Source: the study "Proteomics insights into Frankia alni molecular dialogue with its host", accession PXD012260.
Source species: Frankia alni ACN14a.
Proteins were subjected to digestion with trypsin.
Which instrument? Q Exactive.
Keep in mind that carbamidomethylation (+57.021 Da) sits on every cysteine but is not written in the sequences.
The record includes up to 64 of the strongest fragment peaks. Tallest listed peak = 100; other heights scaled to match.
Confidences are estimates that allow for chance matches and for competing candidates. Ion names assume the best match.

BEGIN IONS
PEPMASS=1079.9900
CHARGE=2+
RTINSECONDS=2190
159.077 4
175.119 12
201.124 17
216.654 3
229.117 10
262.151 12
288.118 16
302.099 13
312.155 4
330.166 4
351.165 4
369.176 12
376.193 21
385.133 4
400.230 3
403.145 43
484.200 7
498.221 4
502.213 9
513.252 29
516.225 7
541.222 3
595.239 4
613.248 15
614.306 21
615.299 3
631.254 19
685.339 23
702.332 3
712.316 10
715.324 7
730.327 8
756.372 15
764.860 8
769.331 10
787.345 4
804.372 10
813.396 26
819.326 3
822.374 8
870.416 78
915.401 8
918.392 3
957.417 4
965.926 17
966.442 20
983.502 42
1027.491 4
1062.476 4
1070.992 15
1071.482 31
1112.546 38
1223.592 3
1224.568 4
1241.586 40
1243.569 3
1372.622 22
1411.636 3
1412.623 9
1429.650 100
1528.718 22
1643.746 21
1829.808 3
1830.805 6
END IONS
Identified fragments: 175.119 is y1, 262.151 is y2, 376.193 is y3, 513.252 is y4, 614.306 is y5, 685.339 is y6, 756.372 is y7, 813.396 is y8, 870.416 is y9, 983.502 is y10, 1112.546 is y11, 1241.586 is y12, 1372.622 is y13, 1429.650 is y14, 715.324 is y14++, 1528.718 is y15, 764.860 is y15++, 1643.746 is y16, 822.374 is y16++, 1829.808 is y18, 915.401 is y18++, 965.926 is y19++, 229.117 is b2, 330.166 is b3, 516.225 is b5, 631.254 is b6, 730.327 is b7, 787.345 is b8, 918.392 is b9, 1224.568 is y12-NH3, 1411.636 is y14-H2O, 1412.623 is y14-NH3, 957.417 is y19-NH3++, 312.155 is b3-H2O, 369.176 is b4-H2O, 498.221 is b5-H2O, 613.248 is b6-H2O, 712.316 is b7-H2O, 769.331 is b8-H2O, 201.124 is a2, 702.332 is a7, 1070.992 is prec-H2O++, 1071.482 is prec-NH3++, 159.077 is int. TG, 288.118 is int. TGE, 302.099 is int. GED, 403.145 is int. TGED, 1830.805 is y18 isotope
Best candidate: EVTGEDVGMEELGGAATHNSR, probability 0.99
Mods: none | Chemical formula: C86H139N27O36S | Error: +2.7 ppm | Backbone bonds with an ion: 18 of 20 | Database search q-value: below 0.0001 | Source protein: Propionyl-CoA carboxylase beta chain (PCCase) (Propanoyl-CoA:carbon dioxide ligase) (pcc, Q0RRE6) | Residues: 168-188 | Taxon: Frankia alni | Precursor neutral mass: 2157.965 Da